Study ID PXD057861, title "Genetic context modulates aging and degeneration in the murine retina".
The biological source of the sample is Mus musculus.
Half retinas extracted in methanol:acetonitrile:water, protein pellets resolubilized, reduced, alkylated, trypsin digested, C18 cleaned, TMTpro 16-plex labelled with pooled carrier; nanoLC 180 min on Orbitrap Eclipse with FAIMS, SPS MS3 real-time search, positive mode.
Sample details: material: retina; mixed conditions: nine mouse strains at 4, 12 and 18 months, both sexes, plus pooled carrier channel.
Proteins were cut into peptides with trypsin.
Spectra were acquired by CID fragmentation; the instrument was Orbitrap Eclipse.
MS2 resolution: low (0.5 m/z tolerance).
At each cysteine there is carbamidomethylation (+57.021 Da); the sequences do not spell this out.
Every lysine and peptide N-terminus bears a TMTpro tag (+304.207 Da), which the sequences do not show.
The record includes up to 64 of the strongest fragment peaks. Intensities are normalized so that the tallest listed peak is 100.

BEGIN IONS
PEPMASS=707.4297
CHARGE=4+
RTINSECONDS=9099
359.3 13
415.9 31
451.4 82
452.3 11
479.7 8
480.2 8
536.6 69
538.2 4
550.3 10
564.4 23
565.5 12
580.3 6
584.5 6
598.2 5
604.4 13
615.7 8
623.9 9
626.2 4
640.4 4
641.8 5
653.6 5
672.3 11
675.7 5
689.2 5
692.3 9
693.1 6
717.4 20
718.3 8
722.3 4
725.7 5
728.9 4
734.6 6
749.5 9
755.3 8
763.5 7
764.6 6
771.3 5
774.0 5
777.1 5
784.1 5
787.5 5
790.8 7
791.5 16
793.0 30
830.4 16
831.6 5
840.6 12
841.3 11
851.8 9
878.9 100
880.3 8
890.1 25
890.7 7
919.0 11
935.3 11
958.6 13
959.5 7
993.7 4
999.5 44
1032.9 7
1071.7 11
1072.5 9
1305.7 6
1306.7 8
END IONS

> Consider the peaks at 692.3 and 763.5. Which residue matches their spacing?
The peaks are 71.2 apart, matching alanine (A) with residue mass 71.0.

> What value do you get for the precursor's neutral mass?
Multiplying (m/z − 1.00728) by 4 gives a neutral mass of 2825.690 Da.

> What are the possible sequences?
#1 NGQLIQLPVAEIVVGDIAQIK: 99%

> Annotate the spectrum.
b4++ 359.3
b5++ 415.9
y1 451.4
y1 isotope 452.3
b7++ 536.6
y2 564.4
b3 604.4
y9++ 623.9
y3 692.3
b4 717.4
b4 isotope 718.3
b11++ 734.6
y4 763.5
b5 830.4
b13++ 840.6
y14++ 878.9
b14++ 890.1
b15++ 919.0
y15++ 935.3
b6 958.6
b6 isotope 959.5
y16++ 999.5
b7 1071.7
b7 isotope 1072.5

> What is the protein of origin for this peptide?
Plasma membrane calcium-transporting ATPase 4 (Atp2b4, Q6Q477), residues 195 to 215.

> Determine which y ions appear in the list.
y1, y2, y3, y4, y9, y14, y15 and y16.